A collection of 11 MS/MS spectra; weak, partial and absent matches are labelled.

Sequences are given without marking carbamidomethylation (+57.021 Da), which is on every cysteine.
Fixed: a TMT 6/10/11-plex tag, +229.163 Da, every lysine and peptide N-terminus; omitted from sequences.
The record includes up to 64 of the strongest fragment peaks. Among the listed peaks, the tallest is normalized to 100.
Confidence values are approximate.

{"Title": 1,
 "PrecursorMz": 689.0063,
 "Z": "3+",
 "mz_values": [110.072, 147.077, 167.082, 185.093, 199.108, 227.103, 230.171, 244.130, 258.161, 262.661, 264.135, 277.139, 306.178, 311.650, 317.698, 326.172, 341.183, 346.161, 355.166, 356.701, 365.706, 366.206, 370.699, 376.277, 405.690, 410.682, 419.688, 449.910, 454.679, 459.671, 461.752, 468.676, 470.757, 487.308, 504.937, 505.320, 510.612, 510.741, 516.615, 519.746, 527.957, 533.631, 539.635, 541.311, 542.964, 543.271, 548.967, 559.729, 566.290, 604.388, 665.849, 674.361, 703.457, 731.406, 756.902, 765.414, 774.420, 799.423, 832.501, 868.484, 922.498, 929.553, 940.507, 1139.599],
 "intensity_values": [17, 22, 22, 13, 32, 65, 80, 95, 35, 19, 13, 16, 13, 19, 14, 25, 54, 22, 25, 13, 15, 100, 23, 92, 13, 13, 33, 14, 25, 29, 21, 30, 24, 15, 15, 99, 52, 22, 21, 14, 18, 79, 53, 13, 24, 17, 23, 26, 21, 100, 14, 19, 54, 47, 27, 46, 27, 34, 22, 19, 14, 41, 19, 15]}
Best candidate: RS[Phospho]S[Phospho]SELSPEVVEK, 0.70 or RS[Phospho]SS[Phospho]ELSPEVVEK, 0.15 or RSS[Phospho]S[Phospho]ELSPEVVEK, 0.15
Ions assigned, taking the likeliest candidate:
  376.277 y(1)
  505.320 y(2)
  604.388 y(3)
  703.457 y(4)
  832.501 y(5)
  929.553 y(6)
  277.139 b(2)²⁺
  468.676 b(5)²⁺
  487.308 y(2)-H2O
  311.650 b(3)-H3PO4²⁺
  355.166 b(4)-H3PO4²⁺
  419.688 b(5)-H3PO4²⁺
  459.671 b(5)-H2O²⁺
  519.746 b(7)-H3PO4²⁺
  559.729 b(7)-H2O²⁺
  326.172 int PEV
  230.171 tag ion

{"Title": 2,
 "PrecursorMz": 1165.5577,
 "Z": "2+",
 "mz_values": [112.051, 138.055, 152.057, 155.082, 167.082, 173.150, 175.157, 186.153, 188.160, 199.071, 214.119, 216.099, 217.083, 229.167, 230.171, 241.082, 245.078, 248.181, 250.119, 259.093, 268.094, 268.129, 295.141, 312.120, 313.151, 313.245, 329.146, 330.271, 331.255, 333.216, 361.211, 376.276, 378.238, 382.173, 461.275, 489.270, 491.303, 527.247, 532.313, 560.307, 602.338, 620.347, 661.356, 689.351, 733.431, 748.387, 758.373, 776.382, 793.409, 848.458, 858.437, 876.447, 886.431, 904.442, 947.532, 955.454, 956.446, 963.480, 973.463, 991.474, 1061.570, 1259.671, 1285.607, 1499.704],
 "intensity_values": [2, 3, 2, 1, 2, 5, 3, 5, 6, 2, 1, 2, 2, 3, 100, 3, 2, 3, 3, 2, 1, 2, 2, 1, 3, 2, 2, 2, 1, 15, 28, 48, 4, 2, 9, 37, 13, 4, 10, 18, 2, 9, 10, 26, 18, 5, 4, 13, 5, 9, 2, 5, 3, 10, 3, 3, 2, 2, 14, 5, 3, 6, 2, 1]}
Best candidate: MQAESQS[Phospho]PTNVDLEDK, 0.95
Precursor mass error: +4.0 ppm | Explained intensity: 85%
Ions assigned:
  376.276 y(1)
  491.303 y(2)
  620.347 y(3)
  733.431 y(4)
  848.458 y(5)
  947.532 y(6)
  1061.570 y(7)
  1259.671 y(9)
  361.211 b(1)
  489.270 b(2)
  560.307 b(3)
  689.351 b(4)
  776.382 b(5)
  904.442 b(6)
  602.338 y(3)-H2O
  758.373 b(5)-H2O
  886.431 b(6)-H2O
  973.463 b(7)-H3PO4
  1285.607 b(10)-H3PO4
  1499.704 b(12)-H3PO4
  333.216 a(1)
  461.275 a(2)
  532.313 a(3)
  661.356 a(4)
  748.387 a(5)
  876.447 a(6)
  199.071 int ES-H2O
  214.119 int NV
  216.099 int SQ
  217.083 int ES
  245.078 int ED
  295.141 int PTN-H2O
  313.151 int PTN
  329.146 int QAE
  527.247 int PTNVD
  230.171 tag ion

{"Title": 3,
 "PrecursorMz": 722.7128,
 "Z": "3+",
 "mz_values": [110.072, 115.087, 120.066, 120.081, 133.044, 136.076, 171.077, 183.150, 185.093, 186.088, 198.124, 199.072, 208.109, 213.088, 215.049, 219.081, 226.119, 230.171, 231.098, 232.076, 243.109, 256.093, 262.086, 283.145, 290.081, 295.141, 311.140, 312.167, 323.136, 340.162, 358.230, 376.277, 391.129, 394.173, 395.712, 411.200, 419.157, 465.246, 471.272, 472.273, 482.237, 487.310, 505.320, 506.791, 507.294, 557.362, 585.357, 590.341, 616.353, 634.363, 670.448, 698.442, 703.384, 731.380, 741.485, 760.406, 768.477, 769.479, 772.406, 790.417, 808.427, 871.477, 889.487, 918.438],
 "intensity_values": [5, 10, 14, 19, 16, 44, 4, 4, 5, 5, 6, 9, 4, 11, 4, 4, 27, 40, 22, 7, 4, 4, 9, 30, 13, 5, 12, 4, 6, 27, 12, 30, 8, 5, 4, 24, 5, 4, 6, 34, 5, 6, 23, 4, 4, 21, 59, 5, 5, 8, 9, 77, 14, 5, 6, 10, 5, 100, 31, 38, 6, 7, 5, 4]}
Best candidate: QNLLAPQNAVSS[Phospho]EEK, 0.95
Precursor mass error: +1.4 ppm | Explained intensity: 61%
Ions assigned:
  376.277 y(1)
  505.320 y(2)
  634.363 y(3)
  358.230 b(1)
  472.273 b(2)
  585.357 b(3)
  698.442 b(4)
  769.479 b(5)
  487.310 y(2)-H2O
  616.353 y(3)-H2O
  703.384 y(4)-H3PO4
  790.417 y(5)-H3PO4
  395.712 y(5)-H3PO4²⁺
  889.487 y(6)-H3PO4
  557.362 a(3)
  670.448 a(4)
  741.485 a(5)
  186.088 int NA
  198.124 int PQ-CO
  226.119 int PQ
  243.109 int QN
  340.162 int PQN
  411.200 int APQN
  230.171 tag ion

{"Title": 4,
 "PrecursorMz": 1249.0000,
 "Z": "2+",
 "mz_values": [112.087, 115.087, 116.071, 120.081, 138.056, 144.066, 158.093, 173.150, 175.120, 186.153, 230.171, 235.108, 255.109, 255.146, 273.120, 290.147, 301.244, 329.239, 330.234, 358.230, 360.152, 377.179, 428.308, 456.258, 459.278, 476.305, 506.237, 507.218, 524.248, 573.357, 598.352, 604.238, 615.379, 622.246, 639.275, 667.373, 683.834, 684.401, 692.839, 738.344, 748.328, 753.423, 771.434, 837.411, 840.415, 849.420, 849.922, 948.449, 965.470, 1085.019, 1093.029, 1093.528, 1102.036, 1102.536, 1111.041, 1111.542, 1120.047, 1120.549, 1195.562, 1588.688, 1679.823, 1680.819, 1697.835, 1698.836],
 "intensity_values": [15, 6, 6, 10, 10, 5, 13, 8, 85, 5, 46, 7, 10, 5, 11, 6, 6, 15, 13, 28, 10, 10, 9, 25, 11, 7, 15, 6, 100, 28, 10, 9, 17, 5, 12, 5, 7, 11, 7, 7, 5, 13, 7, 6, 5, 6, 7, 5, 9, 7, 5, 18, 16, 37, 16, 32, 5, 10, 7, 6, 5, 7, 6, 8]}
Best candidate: QTRS[Phospho]S[Phospho]GS[Phospho]ETEQVVDFSDR, 0.65 or QTRS[Phospho]SGS[Phospho]ET[Phospho]EQVVDFSDR, 0.20 or QTRSS[Phospho]GS[Phospho]ET[Phospho]EQVVDFSDR, 0.10 or QTRS[Phospho]S[Phospho]GSET[Phospho]EQVVDFSDR, 0.05
Ions assigned, taking the likeliest candidate:
  175.120 y(1)
  290.147 y(2)
  377.179 y(3)
  524.248 y(4)
  639.275 y(5)
  738.344 y(6)
  837.411 y(7)
  965.470 y(8)
  1195.562 y(10)
  358.230 b(1)
  459.278 b(2)
  615.379 b(3)
  158.093 y(1)-NH3
  273.120 y(2)-NH3
  360.152 y(3)-NH3
  506.237 y(4)-H2O
  507.218 y(4)-NH3
  622.246 y(5)-NH3
  948.449 y(8)-NH3
  598.352 b(3)-NH3
  684.401 b(4)-H3PO4
  330.234 a(1)
  235.108 int FS
  112.087 R-NH3 immonium
  120.081 F immonium
  230.171 tag ion

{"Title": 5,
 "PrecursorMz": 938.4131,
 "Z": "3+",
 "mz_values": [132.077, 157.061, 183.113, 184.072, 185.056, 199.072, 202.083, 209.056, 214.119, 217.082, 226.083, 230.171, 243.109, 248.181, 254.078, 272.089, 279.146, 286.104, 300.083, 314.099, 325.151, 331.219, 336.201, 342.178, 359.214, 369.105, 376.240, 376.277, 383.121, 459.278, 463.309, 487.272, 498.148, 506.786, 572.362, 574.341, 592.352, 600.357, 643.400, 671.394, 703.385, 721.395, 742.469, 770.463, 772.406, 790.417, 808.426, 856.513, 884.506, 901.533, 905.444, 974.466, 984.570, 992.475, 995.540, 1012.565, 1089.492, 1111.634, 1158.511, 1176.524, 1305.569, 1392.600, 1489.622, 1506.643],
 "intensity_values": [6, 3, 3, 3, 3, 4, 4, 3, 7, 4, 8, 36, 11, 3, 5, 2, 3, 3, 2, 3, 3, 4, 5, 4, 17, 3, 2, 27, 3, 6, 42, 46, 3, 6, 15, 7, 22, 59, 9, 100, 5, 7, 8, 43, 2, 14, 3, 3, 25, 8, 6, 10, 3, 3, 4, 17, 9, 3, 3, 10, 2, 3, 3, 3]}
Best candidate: EQLAVNQVNS[Phospho]ESDSDS[Phospho]EESK, 0.35 or EQLAVNQVNSES[Phospho]DSDS[Phospho]EESK, 0.30 or EQLAVNQVNS[Phospho]ESDS[Phospho]DSEESK, 0.15 or EQLAVNQVNSES[Phospho]DS[Phospho]DSEESK, 0.10
Ions assigned, taking the likeliest candidate:
  376.277 y(1)
  463.309 y(2)
  592.352 y(3)
  721.395 y(4)
  359.214 b(1)
  487.272 b(2)
  600.357 b(3)
  671.394 b(4)
  770.463 b(5)
  884.506 b(6)
  1012.565 b(7)
  1111.634 b(8)
  574.341 y(3)-H2O
  703.385 y(4)-H2O
  790.417 y(5)-H3PO4
  905.444 y(6)-H3PO4
  992.475 y(7)-H3PO4
  995.540 b(7)-NH3
  331.219 a(1)
  459.278 a(2)
  572.362 a(3)
  643.400 a(4)
  742.469 a(5)
  856.513 a(6)
  984.570 a(7)
  199.072 int ES-H2O
  214.119 int VN
  217.082 int ES
  243.109 int NQ
  342.178 int VNQ
  230.171 tag ion

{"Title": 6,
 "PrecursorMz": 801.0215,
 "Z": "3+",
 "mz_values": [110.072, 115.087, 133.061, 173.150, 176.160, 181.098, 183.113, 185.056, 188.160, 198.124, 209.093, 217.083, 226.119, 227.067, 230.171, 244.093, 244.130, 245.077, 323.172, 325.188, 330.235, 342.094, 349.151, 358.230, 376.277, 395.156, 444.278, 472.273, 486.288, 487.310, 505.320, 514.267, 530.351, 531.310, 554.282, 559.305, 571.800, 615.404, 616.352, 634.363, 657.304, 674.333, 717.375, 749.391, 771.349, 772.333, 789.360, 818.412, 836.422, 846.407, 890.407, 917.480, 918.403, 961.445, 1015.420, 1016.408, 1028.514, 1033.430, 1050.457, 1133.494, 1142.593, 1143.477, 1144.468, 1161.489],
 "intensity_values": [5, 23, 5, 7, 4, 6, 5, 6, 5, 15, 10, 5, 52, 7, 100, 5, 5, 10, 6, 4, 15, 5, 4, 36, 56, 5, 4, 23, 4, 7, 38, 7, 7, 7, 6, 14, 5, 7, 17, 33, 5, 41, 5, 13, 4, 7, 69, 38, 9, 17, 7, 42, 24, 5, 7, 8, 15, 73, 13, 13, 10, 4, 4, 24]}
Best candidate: QNSDDEDQPQVS[Phospho]DEEK, 0.99
Precursor mass error: +2.3 ppm | Explained intensity: 80%
Ions assigned:
  376.277 y(1)
  505.320 y(2)
  634.363 y(3)
  749.391 y(4)
  358.230 b(1)
  472.273 b(2)
  559.305 b(3)
  674.333 b(4)
  789.360 b(5)
  918.403 b(6)
  1033.430 b(7)
  1161.489 b(8)
  487.310 y(2)-H2O
  616.352 y(3)-H2O
  818.412 y(5)-H3PO4
  917.480 y(6)-H3PO4
  1142.593 y(8)-H3PO4
  571.800 y(8)-H3PO4²⁺
  657.304 b(4)-NH3
  771.349 b(5)-H2O
  772.333 b(5)-NH3
  1016.408 b(7)-NH3
  1144.468 b(8)-NH3
  330.235 a(1)
  444.278 a(2)
  531.310 a(3)
  890.407 a(6)
  1133.494 a(8)
  198.124 int QP-CO
  217.083 int DE-CO
  226.119 int QP
  227.067 int DE-H2O
  244.093 int DQ
  245.077 int DE
  325.188 int PQV
  230.171 tag ion

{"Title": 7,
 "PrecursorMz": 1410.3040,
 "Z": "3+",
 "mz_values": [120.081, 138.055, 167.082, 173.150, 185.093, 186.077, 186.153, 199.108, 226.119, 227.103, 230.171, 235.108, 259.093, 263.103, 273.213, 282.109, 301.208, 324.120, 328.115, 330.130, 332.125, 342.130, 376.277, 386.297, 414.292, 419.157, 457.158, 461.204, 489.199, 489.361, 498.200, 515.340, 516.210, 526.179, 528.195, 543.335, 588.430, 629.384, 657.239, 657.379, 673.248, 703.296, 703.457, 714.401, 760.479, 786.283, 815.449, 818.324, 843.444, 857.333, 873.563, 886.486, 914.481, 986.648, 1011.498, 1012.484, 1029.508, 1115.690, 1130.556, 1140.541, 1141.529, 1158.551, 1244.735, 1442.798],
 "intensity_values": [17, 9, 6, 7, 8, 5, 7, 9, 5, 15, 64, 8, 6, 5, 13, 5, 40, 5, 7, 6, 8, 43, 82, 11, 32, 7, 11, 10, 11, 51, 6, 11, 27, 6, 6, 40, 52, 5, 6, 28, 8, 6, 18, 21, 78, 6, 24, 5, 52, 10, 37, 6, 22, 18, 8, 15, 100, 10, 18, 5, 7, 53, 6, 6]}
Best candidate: not identified

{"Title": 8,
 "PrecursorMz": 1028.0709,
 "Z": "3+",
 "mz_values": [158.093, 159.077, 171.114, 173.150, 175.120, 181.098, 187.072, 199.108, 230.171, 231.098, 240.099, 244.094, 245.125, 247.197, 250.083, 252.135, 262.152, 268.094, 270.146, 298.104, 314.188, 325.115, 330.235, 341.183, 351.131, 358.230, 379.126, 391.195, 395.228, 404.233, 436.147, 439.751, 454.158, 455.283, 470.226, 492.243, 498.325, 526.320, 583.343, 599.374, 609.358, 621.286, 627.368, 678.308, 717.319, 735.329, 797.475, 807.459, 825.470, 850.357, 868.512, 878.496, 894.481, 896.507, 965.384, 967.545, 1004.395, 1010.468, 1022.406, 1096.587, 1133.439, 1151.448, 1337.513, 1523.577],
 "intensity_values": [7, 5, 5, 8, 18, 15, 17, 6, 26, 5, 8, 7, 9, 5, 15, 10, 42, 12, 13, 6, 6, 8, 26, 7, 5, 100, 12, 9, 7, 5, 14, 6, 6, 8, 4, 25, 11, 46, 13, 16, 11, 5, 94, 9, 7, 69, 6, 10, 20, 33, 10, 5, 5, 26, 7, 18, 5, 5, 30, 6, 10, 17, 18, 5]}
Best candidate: QPATPTAAES[Phospho]S[Phospho]EGEGEEGDDGGETESR, 0.99
Precursor mass error: +3.1 ppm | Explained intensity: 85%
Ions assigned:
  175.120 y(1)
  262.152 y(2)
  391.195 y(3)
  492.243 y(4)
  621.286 y(5)
  678.308 y(6)
  735.329 y(7)
  850.357 y(8)
  965.384 y(9)
  1022.406 y(10)
  1151.448 y(11)
  1337.513 y(13)
  1523.577 y(15)
  358.230 b(1)
  455.283 b(2)
  526.320 b(3)
  627.368 b(4)
  825.470 b(6)
  896.507 b(7)
  967.545 b(8)
  1096.587 b(9)
  158.093 y(1)-NH3
  245.125 y(2)-NH3
  717.319 y(7)-H2O
  1004.395 y(10)-H2O
  1133.439 y(11)-H2O
  609.358 b(4)-H2O
  807.459 b(6)-H2O
  878.496 b(7)-H2O
  330.235 a(1)
  498.325 a(3)
  599.374 a(4)
  797.475 a(6)
  868.512 a(7)
  159.077 int EG-CO
  171.114 int TP-CO
  181.098 int TP-H2O
  187.072 int EG
  199.108 int TP
  231.098 int ET
  244.094 int GEG
  252.135 int PAT-H2O
  270.146 int PAT
  341.183 int PTAA
  470.226 int PTAAE
  230.171 tag ion

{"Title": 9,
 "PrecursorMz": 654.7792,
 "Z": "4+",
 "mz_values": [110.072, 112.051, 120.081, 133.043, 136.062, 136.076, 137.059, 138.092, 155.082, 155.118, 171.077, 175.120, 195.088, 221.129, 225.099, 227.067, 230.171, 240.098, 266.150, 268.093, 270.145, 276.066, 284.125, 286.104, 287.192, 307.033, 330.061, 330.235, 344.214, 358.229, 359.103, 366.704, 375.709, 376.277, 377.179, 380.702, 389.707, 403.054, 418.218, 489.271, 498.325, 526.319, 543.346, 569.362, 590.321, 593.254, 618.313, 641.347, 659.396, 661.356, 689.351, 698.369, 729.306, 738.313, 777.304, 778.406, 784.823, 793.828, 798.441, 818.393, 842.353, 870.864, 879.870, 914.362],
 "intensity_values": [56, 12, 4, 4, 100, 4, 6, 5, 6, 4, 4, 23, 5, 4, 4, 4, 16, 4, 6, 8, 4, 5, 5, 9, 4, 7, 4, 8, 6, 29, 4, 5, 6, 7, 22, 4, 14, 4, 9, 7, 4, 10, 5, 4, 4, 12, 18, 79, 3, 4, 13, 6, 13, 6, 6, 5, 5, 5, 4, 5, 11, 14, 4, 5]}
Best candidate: none found

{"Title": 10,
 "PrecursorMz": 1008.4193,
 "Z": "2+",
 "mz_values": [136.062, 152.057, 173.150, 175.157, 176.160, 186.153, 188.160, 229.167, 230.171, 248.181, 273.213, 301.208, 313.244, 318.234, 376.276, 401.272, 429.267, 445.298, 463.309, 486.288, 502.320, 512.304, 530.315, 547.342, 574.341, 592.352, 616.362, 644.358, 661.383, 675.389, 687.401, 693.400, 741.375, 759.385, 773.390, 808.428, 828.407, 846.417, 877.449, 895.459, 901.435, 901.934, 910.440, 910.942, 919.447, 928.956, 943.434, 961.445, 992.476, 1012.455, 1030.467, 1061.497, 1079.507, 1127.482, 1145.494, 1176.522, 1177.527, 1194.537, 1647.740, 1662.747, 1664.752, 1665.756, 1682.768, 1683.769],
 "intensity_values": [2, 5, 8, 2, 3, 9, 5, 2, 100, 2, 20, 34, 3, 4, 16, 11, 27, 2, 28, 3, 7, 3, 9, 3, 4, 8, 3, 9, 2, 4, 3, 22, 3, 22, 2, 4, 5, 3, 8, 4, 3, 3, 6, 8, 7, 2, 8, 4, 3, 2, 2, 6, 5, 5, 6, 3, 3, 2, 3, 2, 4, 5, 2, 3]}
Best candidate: AQTNDS[Phospho]DS[Phospho]DTESK, 0.80 or AQTNDS[Phospho]DSDT[Phospho]ESK, 0.15
Ions assigned, taking the likeliest candidate:
  376.276 y(1)
  463.309 y(2)
  592.352 y(3)
  693.400 y(4)
  808.428 y(5)
  301.208 b(1)
  429.267 b(2)
  530.315 b(3)
  644.358 b(4)
  759.385 b(5)
  445.298 y(2)-H2O
  574.341 y(3)-H2O
  675.389 y(4)-H2O
  877.449 y(6)-H3PO4
  992.476 y(7)-H3PO4
  512.304 b(3)-H2O
  741.375 b(5)-H2O
  828.407 b(6)-H3PO4
  943.434 b(7)-H3PO4
  273.213 a(1)
  401.272 a(2)
  502.320 a(3)
  616.362 a(4)
  230.171 tag ion

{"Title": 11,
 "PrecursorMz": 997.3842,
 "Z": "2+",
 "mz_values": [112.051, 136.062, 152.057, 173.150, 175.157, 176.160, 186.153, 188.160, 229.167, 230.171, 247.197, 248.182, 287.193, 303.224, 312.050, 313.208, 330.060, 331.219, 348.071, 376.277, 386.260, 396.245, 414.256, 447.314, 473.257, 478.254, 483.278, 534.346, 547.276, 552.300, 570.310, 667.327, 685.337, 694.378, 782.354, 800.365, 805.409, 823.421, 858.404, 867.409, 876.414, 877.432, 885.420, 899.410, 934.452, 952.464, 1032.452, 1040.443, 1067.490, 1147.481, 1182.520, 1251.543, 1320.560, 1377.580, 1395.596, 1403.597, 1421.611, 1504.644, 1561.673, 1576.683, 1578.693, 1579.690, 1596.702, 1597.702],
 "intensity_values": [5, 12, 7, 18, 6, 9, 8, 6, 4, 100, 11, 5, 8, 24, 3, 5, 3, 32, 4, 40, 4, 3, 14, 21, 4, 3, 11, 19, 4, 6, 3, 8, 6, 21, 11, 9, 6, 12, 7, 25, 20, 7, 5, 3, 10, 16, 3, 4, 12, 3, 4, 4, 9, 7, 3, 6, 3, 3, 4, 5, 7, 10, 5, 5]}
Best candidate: TM[Oxidation]S[Phospho]S[Phospho]DDEECSAK, 0.98
Precursor mass error: +1.9 ppm | Explained intensity: 51%
Ions assigned:
  376.277 y(1)
  447.314 y(2)
  534.346 y(3)
  694.378 y(4)
  823.421 y(5)
  952.464 y(6)
  1067.490 y(7)
  1182.520 y(8)
  331.219 b(1)
  478.254 b(2)
  805.409 y(5)-H2O
  934.452 y(6)-H2O
  1251.543 y(9)-H3PO4
  414.256 b(2)-CH4SO
  547.276 b(3)-H3PO4
  303.224 a(1)
  230.171 tag ion

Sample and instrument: Organism of origin: Mus musculus. The study examines signaling changes underlying beta-cell dysfunction in obese diabetic db/db mice and their recovery toward a normal phenotype when moved from a hyperglycemic to a euglycemic environment. Pancreatic islets from db/db and wild-type mice were profiled by TMT-based quantitative phosphoproteomics and sialylated N-glycopeptide proteomics.